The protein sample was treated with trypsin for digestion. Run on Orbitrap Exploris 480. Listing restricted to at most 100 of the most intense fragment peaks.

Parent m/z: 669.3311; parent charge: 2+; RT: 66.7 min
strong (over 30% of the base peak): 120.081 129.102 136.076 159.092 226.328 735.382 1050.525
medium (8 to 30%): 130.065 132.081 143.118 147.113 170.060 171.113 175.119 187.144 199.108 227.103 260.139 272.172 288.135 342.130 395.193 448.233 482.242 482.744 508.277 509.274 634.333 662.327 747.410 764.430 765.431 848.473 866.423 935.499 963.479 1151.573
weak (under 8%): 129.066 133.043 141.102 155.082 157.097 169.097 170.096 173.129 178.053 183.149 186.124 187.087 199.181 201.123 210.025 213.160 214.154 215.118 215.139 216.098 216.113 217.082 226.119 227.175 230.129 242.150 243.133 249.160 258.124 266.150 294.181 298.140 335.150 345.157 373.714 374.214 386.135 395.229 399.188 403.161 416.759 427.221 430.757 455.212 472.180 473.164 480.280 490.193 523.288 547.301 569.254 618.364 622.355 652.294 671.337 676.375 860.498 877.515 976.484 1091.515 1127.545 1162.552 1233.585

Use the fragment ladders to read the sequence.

The 2+ precursor at m/z 669.3311 corresponds to a neutral mass of 1336.648 Da.

The y ions, taken from the C-terminus, build up from water plus a proton (19.018):
y1 175.119: +156.101 = R
y2 335.150: +160.031 = C(+57.02)
y3 448.233: +113.083 = L/I
y4 547.301: +99.068 = V
y5 634.333: +87.032 = S
y6 735.382: +101.049 = T
y7 848.473: +113.091 = L/I
y8 935.499: +87.026 = S
y9 1050.525: +115.026 = D
y10 1151.573: +101.048 = T
Subtracting the last y ion from MH+: 186.08 = W

The b ions, taken from the N-terminus, build up from a proton (1.007):
b2 288.135: +287.128 = possibly M + R, or T + W (order not shown)
b3 403.161: +115.026 = D
b4 490.193: +87.032 = S

The peptide matched here is WTDSITSVIC(+57.02)R; its mass is calculated as 1336.645 Da. Caveat: nothing in these steps tells L from I.

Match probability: 0.99
Fragment ions:
ion	m/z
imm. C(cam)	133.04
imm. W	159.09
y1	175.12
a2	260.14
b2	288.14
y2	335.15
b3	403.16
y3	448.23
b4-H2O	472.18
b4	490.19
y4	547.30
y5	634.33
y6	735.38
y7	848.47
y8	935.50
y9	1050.53
y10	1151.57
Further peaks fit a co-eluting peptide: QLKPPAELYPEDINTFK [z=3] - y1 147.11, b2 242.15, y2 294.18, y3 395.23, y4 509.27, y5 622.36, b7 764.43, y7 866.42, b8 877.52, y8 963.48